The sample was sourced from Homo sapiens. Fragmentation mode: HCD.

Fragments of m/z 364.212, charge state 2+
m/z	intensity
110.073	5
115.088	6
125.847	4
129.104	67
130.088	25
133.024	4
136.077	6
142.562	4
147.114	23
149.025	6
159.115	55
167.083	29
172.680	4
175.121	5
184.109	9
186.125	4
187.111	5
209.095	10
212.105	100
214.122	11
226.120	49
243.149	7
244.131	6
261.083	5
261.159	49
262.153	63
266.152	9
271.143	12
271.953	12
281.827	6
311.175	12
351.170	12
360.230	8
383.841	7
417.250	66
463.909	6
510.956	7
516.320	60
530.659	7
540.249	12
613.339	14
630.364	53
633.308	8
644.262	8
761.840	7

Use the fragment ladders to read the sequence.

Precursor record: m/z 364.212 | charge 2+ | neutral mass 726.409 Da.

From the C-terminus, the y series, with water plus one proton (19.018) as its origin:
y1 147.114: +128.096 = K
y2 261.159: +114.045 = N
y3 360.230: +99.071 = V
y4 417.250: +57.020 = G
y5 516.320: +99.070 = V
y6 630.364: +114.044 = N
Last y ion to whole peptide (MH+): 97.05 = P

b series from the N-terminal end, starting value H+ (1.007):
b2 212.105: +211.098 = a gap that may be N + P (this step gives no order)
b3 311.175: +99.070 = V

Spectrum assigned to PNVGVNK (calc. 726.402 Da).

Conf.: near certain
Peak labels: {"y1": 147.114, "y2": 261.159, "y3": 360.230, "y4": 417.250, "y5": 516.320, "y6": 630.364, "b2": 212.105, "b3": 311.175, "y1-H2O": 129.104, "y1-NH3": 130.088, "y2-H2O": 243.149, "y2-NH3": 244.131, "y6-NH3": 613.339, "b4-NH3": 351.170, "a2": 184.109, "internal NV-CO": 186.125, "internal NV": 214.122, "internal NVG": 271.143}